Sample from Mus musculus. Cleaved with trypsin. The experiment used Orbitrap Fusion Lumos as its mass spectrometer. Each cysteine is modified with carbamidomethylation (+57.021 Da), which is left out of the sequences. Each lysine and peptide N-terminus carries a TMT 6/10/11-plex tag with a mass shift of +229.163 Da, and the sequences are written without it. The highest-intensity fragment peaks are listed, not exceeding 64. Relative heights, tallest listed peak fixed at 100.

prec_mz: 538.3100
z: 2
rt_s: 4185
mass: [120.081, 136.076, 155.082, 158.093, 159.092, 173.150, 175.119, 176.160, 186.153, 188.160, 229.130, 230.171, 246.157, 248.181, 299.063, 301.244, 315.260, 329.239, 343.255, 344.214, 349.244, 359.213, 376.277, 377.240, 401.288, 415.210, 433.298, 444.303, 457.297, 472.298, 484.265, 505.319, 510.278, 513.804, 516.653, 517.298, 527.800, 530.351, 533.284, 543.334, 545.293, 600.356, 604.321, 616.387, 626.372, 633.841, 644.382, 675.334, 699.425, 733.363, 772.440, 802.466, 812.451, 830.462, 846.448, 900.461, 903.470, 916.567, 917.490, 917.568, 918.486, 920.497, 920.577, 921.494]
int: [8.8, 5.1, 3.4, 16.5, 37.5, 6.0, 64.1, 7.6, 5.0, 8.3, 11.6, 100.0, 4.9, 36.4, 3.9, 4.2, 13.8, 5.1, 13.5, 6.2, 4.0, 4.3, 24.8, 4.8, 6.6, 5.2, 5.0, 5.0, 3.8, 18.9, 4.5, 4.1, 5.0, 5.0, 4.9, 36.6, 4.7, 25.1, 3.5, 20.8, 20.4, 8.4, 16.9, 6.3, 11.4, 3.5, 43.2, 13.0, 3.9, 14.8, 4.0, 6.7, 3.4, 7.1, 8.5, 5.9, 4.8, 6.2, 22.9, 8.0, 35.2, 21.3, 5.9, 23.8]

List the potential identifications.
1. IEATWAR, probability 99%

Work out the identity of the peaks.
y1-NH3	158.093
imm. W	159.092
y1	175.119
y2-NH3	229.130
intact tag	230.171
y2	246.157
a1	315.260
b1	343.255
y3-NH3	415.210
a2	444.303
b2	472.298
y4	533.284
b3	543.334
y5	604.321
a4	616.387
b4-H2O	626.372
b4	644.382
y6	733.363
a5	802.466
b5-H2O	812.451
b5	830.462

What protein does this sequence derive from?
Large ribosomal subunit protein bL17m (Mrpl17, Q9D8P4), residues 42 to 48.

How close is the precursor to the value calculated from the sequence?
The theoretical value, m/z 538.3085, yields a relative error of +2.8 ppm.

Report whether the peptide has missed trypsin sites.
No missed sites.

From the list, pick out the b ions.
b1, b2, b3, b4 and b5.